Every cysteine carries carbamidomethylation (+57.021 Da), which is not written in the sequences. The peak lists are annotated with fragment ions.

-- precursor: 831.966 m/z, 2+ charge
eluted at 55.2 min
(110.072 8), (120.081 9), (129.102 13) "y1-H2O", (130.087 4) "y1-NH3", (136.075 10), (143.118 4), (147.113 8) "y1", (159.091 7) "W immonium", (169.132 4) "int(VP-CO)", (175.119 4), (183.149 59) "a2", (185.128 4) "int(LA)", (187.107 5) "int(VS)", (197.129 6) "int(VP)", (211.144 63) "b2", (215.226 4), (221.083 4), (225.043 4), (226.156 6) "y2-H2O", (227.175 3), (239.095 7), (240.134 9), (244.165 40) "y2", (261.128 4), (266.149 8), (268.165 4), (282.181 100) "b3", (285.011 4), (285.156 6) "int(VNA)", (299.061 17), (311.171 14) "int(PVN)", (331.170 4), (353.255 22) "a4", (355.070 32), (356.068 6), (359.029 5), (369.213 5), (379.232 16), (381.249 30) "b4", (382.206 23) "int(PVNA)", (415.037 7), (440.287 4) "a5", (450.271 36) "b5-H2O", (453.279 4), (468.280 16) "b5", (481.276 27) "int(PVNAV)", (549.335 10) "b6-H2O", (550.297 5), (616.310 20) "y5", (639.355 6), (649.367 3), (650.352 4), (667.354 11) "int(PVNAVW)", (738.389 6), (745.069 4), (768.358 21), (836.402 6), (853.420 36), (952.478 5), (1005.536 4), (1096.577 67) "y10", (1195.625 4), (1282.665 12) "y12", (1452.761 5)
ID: PLAVSVPVNAVWADPK
Match confidence: 99%
Alternative assignments: none
Mods: none
Chemical formula: C78H123N19O21
Explained intensity: 68%
Cleavages seen: 8 of 15
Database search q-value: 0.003
Precursor neutral mass: 1661.917 Da
Residues whose order the peaks leave open: P1-L2, P7-V11, W12-D14

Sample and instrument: enzyme=trypsin. Instrument: Q Exactive (fragmentation by HCD).